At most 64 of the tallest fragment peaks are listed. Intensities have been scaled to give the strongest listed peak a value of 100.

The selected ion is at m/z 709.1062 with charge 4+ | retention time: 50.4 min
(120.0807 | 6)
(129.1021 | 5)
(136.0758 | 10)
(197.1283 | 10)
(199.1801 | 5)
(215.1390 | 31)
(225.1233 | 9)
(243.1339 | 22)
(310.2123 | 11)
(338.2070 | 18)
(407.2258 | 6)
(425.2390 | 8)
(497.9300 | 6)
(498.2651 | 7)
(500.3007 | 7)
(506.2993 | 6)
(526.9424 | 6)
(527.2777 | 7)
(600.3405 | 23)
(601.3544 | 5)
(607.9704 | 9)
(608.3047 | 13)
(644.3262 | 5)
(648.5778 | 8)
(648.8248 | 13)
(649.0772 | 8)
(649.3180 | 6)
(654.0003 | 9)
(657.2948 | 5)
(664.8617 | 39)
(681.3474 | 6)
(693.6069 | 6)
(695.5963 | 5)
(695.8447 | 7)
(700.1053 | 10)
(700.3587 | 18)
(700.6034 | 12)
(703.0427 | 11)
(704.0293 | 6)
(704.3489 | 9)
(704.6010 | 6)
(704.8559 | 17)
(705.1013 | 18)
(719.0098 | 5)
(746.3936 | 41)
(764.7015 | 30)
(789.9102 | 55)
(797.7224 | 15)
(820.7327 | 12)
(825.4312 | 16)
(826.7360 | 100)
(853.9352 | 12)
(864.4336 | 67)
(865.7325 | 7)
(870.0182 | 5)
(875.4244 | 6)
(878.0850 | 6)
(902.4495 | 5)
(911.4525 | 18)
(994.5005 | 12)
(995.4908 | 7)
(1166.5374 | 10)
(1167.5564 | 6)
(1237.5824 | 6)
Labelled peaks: y8^2 (500.3007), y10^2 (600.3405), y11^2 (664.8617), y12^2 (746.3936), y12^3 (497.9300), y13^2 (789.9102), y13^3 (526.9424), y14^2 (825.4312), y15^2 (853.9352), y16^2 (911.4525), y16^3 (607.9704), y19^3 (719.0098), y20^3 (764.7015), y21^3 (797.7224), y22^3 (826.7360), y23^3 (864.4336), y23^4 (648.5778), b2 (243.1339), y16-H2O^2 (902.4495), b2-H2O (225.1233), b3-H2O (338.2070), b4-H2O (425.2390), b9-H2O (994.5005), b11-H2O (1166.5374), b12-H2O (1237.5824), a2 (215.1390), prec-H2O^4 (704.6010), F immonium (120.0807), Y immonium (136.0758), y12^3 M+1 (498.2651), y13^3 M+1 (527.2777), y16^3 M+1 (608.3047), y23^4 M+1 (648.8248), y23^4 M+2 (649.0772), prec-H2O^4 M+1 (704.8559), prec-H2O^4 M+2 (705.1013)
Proposed peptide: ELISVHFGEDGASYEAEIRELEALR, secure
Modifications: none | Formula: C124H193N33O43 | Monoisotopic mass: 2832.3930 Da | Intensity explained: 76% | Bond coverage: 13 of 24 | Measured neutral mass: 2832.396 Da | Order not shown by the fragments: E1-L2, F7-E9, A16-E17, I18-R25

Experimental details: Conditions of this sample: run type: standard. Ion dissociation was performed by HCD. These are synthetic peptides, not a digest.